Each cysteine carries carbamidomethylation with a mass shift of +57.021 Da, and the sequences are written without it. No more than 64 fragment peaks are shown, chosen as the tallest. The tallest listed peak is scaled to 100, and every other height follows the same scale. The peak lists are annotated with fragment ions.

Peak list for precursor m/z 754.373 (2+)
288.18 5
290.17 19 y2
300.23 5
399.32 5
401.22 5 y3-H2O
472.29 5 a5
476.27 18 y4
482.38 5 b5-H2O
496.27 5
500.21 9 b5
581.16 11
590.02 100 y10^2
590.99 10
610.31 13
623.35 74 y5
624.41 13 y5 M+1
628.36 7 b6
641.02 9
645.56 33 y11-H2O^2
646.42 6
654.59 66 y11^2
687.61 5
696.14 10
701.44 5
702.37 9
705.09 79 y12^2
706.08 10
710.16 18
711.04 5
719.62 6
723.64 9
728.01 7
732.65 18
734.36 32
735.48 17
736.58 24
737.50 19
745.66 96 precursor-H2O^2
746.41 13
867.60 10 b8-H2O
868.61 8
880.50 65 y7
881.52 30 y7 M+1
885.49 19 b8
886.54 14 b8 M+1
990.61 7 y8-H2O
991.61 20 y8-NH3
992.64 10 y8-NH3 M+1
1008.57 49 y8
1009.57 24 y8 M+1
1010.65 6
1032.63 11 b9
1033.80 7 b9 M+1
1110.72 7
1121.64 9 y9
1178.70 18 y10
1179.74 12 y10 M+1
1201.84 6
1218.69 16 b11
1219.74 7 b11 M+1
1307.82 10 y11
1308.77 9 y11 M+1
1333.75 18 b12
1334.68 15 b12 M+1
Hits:
#1 VTEGLQKEFGEDR (0.99)
Modifications: none | Molecular formula: C64H102N18O24 | Matched intensity: 75% | Bond coverage: 10 of 12 | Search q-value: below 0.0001

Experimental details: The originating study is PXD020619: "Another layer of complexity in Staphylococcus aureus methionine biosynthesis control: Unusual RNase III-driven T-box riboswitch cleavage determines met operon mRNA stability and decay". Sample organism: Staphylococcus aureus subsp. aureus str. Newman. Proteolysis: trypsin. Frag. method: CID. Fragments were measured at unit resolution, so match them within 0.5 m/z.